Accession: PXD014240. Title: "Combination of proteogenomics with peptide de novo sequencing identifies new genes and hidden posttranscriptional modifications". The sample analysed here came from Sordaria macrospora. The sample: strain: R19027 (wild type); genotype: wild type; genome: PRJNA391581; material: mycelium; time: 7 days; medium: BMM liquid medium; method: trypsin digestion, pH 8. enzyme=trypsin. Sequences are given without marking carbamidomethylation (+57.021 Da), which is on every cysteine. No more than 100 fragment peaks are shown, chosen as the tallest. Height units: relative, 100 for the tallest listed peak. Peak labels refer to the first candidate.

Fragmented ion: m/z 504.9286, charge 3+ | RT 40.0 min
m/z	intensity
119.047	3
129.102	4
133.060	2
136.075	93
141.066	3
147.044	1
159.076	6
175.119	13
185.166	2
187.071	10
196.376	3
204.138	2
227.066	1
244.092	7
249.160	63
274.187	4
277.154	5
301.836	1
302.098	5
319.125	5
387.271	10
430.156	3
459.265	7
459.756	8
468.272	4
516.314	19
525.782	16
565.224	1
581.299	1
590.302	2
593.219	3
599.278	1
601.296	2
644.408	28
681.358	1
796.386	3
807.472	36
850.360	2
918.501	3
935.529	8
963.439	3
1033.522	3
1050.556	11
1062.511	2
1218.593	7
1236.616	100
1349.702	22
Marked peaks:
ion	m/z
y(1)	175.12
y(2)	274.19
y(3)	387.27
y(4)	516.31
y(5)	644.41
y(6)	807.47
y(7)	935.53
y(7)++	468.27
y(8)	1050.56
y(8)++	525.78
y(9)++	590.30
y(10)	1236.62
y(11)	1349.70
b(2)	277.15
y(7)-NH3	918.50
y(7)-H2O++	459.27
y(7)-NH3++	459.76
y(8)-NH3	1033.52
y(9)-H2O++	581.30
a(2)	249.16
int. GE-CO	159.08
int. GE	187.07
int. DQ	244.09
int. GED	302.10
int. GEDQ	430.16
Y immonium	136.08
Likeliest peptide: YIGEDQYKELVR (almost certain, 99%)
Modified residues: none
Elemental formula: C68H105N17O22
Precursor error: +1.3 ppm
Intensity explained: 90%
Bond coverage: 11 of 11
Source protein: Phosphomannomutase (SMACR_00611, A0A8S8ZKK7)
Protein positions: 103-114